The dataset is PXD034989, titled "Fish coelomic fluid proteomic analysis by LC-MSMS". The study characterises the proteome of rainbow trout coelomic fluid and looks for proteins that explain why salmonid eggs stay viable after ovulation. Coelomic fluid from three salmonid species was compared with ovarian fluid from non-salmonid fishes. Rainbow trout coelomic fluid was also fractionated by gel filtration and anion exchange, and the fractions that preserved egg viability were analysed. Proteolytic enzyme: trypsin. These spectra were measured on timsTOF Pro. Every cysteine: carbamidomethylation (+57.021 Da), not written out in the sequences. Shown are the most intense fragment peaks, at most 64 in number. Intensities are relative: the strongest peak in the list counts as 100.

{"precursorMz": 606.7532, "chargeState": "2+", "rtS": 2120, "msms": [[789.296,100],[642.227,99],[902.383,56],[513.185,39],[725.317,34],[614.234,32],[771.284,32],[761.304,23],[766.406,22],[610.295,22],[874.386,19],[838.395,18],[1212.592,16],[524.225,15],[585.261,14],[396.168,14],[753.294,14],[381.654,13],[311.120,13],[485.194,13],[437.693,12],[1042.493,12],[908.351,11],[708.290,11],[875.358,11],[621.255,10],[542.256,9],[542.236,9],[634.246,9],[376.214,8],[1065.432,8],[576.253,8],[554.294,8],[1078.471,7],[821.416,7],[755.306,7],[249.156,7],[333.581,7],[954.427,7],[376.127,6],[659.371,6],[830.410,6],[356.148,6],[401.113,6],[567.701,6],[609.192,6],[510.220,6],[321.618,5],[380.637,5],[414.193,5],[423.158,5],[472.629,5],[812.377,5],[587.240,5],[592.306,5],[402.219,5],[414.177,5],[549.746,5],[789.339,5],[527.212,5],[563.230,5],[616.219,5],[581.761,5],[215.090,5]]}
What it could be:
  SCQHEFLYE, 0.99
Precursor mass error: +0.1 ppm | Intensity explained: 53% | Bonds covered: 7 of 8 | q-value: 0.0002 | Neutral mass: 1211.492 Da | Residues whose order the peaks leave open: C2-Q3
Annotated peaks:
mz,ion
789.296,b6
642.227,b5
902.383,b7
513.185,b4
614.234,a5
771.284,b6-H2O
761.304,a6
874.386,a7
524.225,b8-H2O 2+
396.168,int(HEF-H2O)
311.120,y2
542.236,int(QHEF)
1065.432,b8
376.127,b3
321.618,b5 2+
414.177,int(HEF)
563.230,y8 2+